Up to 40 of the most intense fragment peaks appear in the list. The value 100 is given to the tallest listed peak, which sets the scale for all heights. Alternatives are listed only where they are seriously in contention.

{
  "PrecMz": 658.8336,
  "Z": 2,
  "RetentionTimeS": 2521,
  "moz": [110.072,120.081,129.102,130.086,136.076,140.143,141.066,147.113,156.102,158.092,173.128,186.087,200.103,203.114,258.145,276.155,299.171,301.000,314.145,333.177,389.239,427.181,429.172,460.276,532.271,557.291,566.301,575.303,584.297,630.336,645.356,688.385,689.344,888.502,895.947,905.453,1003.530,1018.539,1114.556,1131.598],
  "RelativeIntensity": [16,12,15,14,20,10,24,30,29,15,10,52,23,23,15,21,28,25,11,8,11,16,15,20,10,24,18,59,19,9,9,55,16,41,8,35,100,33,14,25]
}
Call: GGAQDK[Lactyl]IDALEK
Certainty: probable, 90%
Chemical formula: C55H93N15O22
Calculated monoisotopic mass: 1315.6620 Da
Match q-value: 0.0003
Order not fixed by the main ion series: G1-A3
Fragment assignments: {"147.11": "y(1)", "276.16": "y(2)", "389.24": "y(3)", "460.28": "y(4)", "575.30": "y(5)", "688.39": "y(6)", "888.50": "y(7)", "1003.53": "y(8)", "566.30": "y(9)^2+", "186.09": "b(3)", "314.15": "b(4)", "429.17": "b(5)", "129.10": "y(1)-H2O", "130.09": "y(1)-NH3", "258.15": "y(2)-H2O", "557.29": "y(5)-H2O", "1114.56": "y(9)-NH3", "158.09": "a(3)", "200.10": "int AQ"}

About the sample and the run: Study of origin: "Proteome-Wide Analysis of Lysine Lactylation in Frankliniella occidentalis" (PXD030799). The sample was prepared from Frankliniella sp. BIOUG14947-G11. Recorded for this sample: material: whole insect; extract: anti-lactyllysine immunoaffinity enrichment. The digestion used trypsin. Instrument = Q Exactive HF; fragmentation = HCD.